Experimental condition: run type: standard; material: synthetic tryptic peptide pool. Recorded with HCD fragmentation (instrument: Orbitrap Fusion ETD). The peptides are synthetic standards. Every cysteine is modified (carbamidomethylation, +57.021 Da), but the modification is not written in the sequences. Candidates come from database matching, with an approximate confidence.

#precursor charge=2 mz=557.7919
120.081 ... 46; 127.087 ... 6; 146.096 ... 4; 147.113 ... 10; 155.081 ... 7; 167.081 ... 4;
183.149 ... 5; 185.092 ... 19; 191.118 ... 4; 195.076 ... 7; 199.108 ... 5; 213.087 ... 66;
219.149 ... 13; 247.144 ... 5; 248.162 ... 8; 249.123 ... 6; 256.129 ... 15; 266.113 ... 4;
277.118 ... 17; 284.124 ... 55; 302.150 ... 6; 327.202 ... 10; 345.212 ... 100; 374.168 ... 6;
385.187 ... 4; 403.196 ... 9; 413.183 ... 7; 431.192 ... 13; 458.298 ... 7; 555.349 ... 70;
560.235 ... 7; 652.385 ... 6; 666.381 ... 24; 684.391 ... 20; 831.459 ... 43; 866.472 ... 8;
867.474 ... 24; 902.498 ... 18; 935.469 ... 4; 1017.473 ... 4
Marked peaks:
147.113	y1 +K
248.162	y2 +T
345.212	y3 +P
458.298	y4 +L
555.349	y5 +P
684.391	y6 +E
831.459	y7 +F
902.498	y8 +A
213.087	b2 +[+26.0157]-EG
284.124	b3 +A
431.192	b4 +F
560.235	b5 +E
327.202	y3-H2O
666.381	y6-H2O
195.076	b2-H2O
266.113	b3-H2O
413.183	b4-H2O
185.092	a2
256.129	a3
403.196	a4
199.108	internal-PT
249.123	internal-FE-CO
277.118	internal-FE
374.168	internal-FEP
120.081	immonium F
Candidates, best first:
#1 [+26.0157]-EGAFEPLPTK [strong]
PTMs: an acetaldehyde adduct on the N-terminus
Calculated monoisotopic mass: 1113.5706 Da
Share of listed intensity explained: 85%
Bonds covered: 8 of 9
Order taken from the database: E1-G2